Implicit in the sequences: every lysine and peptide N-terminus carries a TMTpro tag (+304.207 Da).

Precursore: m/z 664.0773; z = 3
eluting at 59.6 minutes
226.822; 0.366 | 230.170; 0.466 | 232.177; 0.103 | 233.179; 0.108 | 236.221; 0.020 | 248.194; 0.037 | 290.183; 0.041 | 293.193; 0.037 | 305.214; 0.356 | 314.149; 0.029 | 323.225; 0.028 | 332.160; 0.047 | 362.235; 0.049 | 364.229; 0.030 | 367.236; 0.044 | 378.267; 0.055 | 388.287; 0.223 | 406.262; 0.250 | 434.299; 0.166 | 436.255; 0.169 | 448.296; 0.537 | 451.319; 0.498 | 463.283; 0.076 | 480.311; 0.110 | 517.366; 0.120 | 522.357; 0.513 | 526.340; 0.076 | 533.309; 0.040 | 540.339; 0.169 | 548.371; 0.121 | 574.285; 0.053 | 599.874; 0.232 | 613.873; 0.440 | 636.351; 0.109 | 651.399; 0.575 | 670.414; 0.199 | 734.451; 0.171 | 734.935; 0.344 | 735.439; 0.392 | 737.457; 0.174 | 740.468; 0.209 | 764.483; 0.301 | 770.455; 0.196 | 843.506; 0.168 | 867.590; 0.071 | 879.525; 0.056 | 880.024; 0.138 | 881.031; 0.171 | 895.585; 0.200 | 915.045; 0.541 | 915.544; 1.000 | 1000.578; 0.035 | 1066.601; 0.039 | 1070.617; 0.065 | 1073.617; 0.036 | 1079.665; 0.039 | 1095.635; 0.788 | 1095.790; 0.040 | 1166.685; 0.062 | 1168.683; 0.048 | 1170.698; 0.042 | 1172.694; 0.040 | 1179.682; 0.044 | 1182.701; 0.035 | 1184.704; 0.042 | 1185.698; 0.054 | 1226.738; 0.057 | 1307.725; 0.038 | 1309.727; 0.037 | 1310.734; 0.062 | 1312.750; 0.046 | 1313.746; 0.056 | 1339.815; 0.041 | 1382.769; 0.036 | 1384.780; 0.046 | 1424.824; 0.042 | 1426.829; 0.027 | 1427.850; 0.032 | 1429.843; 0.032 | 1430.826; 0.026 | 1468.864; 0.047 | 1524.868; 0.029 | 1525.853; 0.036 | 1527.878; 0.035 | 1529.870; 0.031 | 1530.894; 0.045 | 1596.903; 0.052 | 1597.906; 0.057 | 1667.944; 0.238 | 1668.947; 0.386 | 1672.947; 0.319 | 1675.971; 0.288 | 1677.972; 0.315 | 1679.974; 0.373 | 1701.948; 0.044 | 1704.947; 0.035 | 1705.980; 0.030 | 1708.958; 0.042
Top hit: TGKPSFIEAK (almost certain)
Mods: only the fixed ones | Error: +1.0 ppm | Explained intensity: 42% | Backbone bonds with an ion: 8 of 9 | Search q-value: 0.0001 | From protein: 2-oxoisovalerate dehydrogenase subunit alpha (Bd0972, Q6MP90) | Location: 281-290
Fragment matches:
intact tag 305.214
internal PSF-18 314.149
internal PSF 332.160
a1 378.267
b1 406.262
b3^2 448.296
y1 451.319
b2 463.283
y2 522.357
b5^2 540.339
internal PSFIE 574.285
b6^2 613.873
y3 651.399
b7^2 670.414
b8^2 734.935
b8^2 isotope 735.439
y4 764.483
b9^2 770.455
a3 867.590
b3 895.585
b5 1079.665
y7 1095.635
b6 1226.738
b7 1339.815
b8 1468.864

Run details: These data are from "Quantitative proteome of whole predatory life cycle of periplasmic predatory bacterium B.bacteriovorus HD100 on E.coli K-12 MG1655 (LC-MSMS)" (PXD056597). The sample derives from Bdellovibrio bacteriovorus HD100. Experimental condition: strain: HD100 and K-12 MG1655; material: cell pellet; genotype: wild type; medium: Ca/HEPES buffer. Protein digestion was performed with trypsin. The instrument used was Orbitrap Fusion Lumos.